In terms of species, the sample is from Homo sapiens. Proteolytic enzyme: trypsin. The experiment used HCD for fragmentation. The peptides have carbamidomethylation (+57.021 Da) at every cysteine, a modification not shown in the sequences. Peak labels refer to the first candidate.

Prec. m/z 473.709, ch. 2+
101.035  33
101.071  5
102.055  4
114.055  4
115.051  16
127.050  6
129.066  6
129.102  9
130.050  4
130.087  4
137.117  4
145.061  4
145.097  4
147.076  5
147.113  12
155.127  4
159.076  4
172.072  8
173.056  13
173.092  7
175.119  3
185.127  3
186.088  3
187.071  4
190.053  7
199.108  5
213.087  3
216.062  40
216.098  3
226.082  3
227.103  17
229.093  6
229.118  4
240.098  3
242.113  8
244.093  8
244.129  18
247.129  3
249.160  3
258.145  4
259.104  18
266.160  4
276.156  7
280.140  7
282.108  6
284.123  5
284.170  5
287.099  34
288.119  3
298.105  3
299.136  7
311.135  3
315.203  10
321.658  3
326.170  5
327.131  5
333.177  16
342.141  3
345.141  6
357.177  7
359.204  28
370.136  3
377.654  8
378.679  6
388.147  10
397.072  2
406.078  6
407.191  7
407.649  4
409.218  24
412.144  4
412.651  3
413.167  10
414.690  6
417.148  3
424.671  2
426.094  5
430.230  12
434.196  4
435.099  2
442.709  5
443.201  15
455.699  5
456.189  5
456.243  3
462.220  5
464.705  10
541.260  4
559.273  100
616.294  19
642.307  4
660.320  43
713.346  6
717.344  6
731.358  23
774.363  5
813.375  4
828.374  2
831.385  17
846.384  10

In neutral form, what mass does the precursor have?
Subtract 1.00728 from the m/z and multiply the result by 2: 945.403 Da.

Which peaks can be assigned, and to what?
b1 101.035, immonium E 102.055, y1-H2O 129.102, y1-NH3 130.087, internal AT-CO 145.097, y1 147.113, internal DA-CO 159.076, internal AT 173.092, internal DA 187.071, internal TP 199.108, b2 216.062, internal PE 227.103, y2-H2O 258.145, a3 259.104, y2 276.156, y5^2 280.140, internal PEG 284.123, b3 287.099, internal DAT 288.119, y6-H2O^2 321.658, y3 333.177, y7-H2O^2 357.177, b4-H2O 370.136, b4 388.147, internal PEGE 413.167, y8-H2O^2 414.690, y4 462.220, parent-H2O^2 464.705, y5-H2O 541.260, y5 559.273, y6-H2O 642.307, y6 660.320, y7-H2O 713.346, y7 731.358, y8-H2O 828.374, y8 846.384

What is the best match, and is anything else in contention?
[Carbamyl]-GDATPEGEK
Estimated probability: 99%

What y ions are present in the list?
y1, y2, y3, y4, y5, y6, y7 and y8.

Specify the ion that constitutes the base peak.
At m/z 559.273 the ion is y5, which denotes the last 5 residues (PEGEK), charge 1+.